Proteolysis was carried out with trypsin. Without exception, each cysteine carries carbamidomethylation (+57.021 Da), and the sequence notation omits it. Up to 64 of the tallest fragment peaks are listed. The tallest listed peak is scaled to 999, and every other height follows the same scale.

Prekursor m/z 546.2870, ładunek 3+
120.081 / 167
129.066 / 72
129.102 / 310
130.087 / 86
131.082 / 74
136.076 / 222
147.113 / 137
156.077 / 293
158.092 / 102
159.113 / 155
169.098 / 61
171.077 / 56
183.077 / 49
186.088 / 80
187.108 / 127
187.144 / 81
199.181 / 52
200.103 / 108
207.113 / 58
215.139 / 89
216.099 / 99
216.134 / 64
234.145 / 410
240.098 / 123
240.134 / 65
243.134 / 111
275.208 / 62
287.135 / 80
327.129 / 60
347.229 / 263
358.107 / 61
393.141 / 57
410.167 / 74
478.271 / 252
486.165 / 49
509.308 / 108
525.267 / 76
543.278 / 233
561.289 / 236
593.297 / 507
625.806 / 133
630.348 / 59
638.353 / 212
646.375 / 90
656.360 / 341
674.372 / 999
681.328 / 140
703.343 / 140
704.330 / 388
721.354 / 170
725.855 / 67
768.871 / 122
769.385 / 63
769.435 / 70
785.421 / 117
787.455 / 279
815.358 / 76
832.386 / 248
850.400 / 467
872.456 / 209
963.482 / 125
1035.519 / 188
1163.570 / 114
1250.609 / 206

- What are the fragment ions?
  147.11 [y1 +K]; 234.15 [y2 +S]; 347.23 [y3 +L]; 478.27 [y4 +M]; 593.30 [y5 +N[+0.9840]]; 721.35 [y6 +Q]; 850.40 [y7 +E]; 963.48 [y8 +I]; 561.29 [b5]; 674.37 [b6 +L]; 787.46 [b7 +I]; 129.10 [y1-H2O]; 130.09 [y1-NH3]; 216.13 [y2-H2O]; 703.34 [y6-H2O]; 704.33 [y6-NH3]; 832.39 [y7-H2O]; 543.28 [b5-H2O]; 656.36 [b6-H2O]; 646.38 [a6]; 187.14 [internal TL-CO]; 215.14 [internal TL]; 243.13 [internal IE]

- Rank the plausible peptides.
    KTETTLIEQN[+0.9840]MLSK	0.99

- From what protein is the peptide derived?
  UPF0174 protein HP_1588 (HP_1588, O26107, Helicobacter pylori), residues 102 to 115.

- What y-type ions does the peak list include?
  y1, y2, y3, y4, y5, y6, y7 and y8.

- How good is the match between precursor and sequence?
  The expected m/z is 546.2869, making the error +0.1 ppm.

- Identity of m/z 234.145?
  The signal at m/z 234.145 corresponds to y2, namely the last 2 residues (SK), charge 1+.